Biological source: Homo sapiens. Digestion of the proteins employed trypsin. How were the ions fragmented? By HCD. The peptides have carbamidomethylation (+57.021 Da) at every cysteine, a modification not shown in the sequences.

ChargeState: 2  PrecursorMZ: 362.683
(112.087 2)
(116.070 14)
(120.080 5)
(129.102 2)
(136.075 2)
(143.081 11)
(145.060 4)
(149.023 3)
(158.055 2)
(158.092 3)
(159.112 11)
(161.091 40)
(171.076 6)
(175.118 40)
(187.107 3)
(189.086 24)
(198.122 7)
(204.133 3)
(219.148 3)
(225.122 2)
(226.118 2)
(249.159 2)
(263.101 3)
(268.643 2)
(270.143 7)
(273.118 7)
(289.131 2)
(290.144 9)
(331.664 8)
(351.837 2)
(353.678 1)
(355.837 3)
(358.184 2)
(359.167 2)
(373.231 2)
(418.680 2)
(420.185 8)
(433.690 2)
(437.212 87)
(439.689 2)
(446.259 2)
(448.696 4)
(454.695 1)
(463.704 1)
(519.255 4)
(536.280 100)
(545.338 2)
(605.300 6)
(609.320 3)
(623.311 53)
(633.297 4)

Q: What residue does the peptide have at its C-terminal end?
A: That is arginine (R).

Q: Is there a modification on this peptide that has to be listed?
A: Modifications to report: none.

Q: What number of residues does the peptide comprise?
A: Residue count: 6.

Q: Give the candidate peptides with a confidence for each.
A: TSVFDR
Estimated confidence: 0.99

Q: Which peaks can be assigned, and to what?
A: imm. R-NH3 = 112.087, imm. F = 120.080, y1-NH3 = 158.092, internal-SV-CO = 159.112, a2 = 161.091, b2-H2O = 171.076, y1 = 175.118, internal-SV = 187.107, b2 = 189.086, internal-FD = 263.101, y4++ = 268.643, b3-H2O = 270.143, y2-NH3 = 273.118, y2 = 290.144, p-H2O++ = 353.678, y3-NH3 = 420.185, y3 = 437.212, y4-NH3 = 519.255, y4 = 536.280, y5-H2O = 605.300, y5 = 623.311

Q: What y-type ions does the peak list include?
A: y1, y2, y3, y4 and y5.

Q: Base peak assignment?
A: The peak at m/z 536.280 is y4: the last 4 residues (VFDR), charge 1+.

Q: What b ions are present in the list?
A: b2.

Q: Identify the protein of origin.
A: Uncharacterized protein C19orf47 (C19orf47, Q8N9M1), residues 239 to 244.